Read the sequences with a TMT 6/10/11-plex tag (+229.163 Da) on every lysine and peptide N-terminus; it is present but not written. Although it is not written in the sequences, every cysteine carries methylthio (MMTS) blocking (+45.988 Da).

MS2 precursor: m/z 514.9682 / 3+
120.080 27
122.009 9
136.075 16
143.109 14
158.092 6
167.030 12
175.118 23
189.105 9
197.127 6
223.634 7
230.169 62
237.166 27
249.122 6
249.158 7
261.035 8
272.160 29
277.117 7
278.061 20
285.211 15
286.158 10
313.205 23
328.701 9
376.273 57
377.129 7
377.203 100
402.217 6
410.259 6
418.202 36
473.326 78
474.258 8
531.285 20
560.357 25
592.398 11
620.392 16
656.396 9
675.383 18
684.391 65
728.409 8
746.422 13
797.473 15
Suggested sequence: M[Oxidation]PPLIADSPK (prob. 99%)
Modifications: oxidation on M1 | Formula: C64[13C]8H121N13[15N]2O19S | Bond coverage: 8 of 9 | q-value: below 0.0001 | Order not fixed by the main ion series: P3-L4
Interpreted peaks: 230.169 cleaved tag | 237.166 y2(2+) | 376.273 y1 | 377.203 b1 | 410.259 b2-CH4SO | 473.326 y2 | 474.258 b2 | 560.357 y3 | 620.392 b4-CH4SO | 656.396 a4 | 675.383 y4 | 684.391 b4 | 728.409 y5-H2O | 746.422 y5 | 797.473 b5

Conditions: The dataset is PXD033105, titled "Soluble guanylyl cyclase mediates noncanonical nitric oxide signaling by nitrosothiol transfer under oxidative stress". Organisms in this study: Mus musculus and Rattus norvegicus. The study asks how soluble guanylyl cyclase (GC1) alpha subunit transfers nitrosothiols to other proteins (transnitrosation) under oxidative stress, including to oxidized thioredoxin 1 and RhoA. Cysteine S-nitrosation targets were identified by TMT-labelled quantitative proteomics with biotin-switch enrichment of modified peptides. Digest: trypsin. Instrument = Q Exactive HF.